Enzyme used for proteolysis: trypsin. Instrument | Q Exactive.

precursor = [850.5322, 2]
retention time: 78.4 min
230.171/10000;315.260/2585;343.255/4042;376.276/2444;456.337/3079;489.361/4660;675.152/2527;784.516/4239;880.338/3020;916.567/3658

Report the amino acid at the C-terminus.
Lysine (K)

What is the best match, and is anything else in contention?
(tmt)-LILTNVNVDLK(tmt)
Conf.: 99%

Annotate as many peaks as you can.
whole tag = 230.17 | y(2)+ = 489.36 | b(5)+ = 784.52 | b(1)+ = 343.26 | y(6)+ = 916.57 | b(2)+ = 456.34 | a(1)+ = 315.26 | y(1)+ = 376.28

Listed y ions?
y1, y2 and y6.